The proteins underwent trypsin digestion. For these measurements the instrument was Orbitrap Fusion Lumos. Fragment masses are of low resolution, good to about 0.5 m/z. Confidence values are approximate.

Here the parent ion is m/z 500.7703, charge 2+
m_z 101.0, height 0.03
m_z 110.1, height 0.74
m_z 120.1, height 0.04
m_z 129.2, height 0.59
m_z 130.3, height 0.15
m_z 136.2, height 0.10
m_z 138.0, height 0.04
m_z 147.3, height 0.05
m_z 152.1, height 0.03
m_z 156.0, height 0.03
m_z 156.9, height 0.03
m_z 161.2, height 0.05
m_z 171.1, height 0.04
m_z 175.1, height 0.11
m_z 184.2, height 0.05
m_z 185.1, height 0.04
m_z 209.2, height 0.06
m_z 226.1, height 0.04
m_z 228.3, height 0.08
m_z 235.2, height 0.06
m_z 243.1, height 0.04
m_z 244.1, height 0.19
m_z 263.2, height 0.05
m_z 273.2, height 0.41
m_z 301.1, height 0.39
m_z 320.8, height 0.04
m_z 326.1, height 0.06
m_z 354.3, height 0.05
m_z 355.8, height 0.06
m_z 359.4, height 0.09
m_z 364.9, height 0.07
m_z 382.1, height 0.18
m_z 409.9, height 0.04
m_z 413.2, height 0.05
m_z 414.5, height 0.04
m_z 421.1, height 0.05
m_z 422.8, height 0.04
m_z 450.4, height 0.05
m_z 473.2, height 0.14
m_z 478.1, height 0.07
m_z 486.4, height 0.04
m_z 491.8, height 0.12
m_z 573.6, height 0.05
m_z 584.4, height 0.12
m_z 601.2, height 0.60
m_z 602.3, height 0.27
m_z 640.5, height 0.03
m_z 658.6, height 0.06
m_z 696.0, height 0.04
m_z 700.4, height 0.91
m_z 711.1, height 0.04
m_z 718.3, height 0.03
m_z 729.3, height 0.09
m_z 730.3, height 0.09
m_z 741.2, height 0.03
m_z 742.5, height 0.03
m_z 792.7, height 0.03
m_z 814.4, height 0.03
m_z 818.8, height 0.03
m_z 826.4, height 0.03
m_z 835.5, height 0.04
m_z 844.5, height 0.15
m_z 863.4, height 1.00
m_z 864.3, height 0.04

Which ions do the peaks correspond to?
immonium Y: 136.2
y1: 175.1
a2: 273.2
b2: 301.1
y3: 359.4
b3-H2O: 382.1
y4: 473.2
p-H2O++: 491.8
y5-NH3: 584.4
y5: 601.2
y5 13C: 602.3
y6: 700.4
b7: 826.4
y7: 863.4
y7 13C: 864.3

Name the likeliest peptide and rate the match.
1. HYVQNAIR [99%]

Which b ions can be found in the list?
b2 and b7.

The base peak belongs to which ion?
The m/z 863.4 peak is y7, meaning the last 7 residues (YVQNAIR), charge 1+.

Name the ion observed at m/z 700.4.
The ion at m/z 700.4 is y6, corresponding to the last 6 residues (VQNAIR), charge 1+.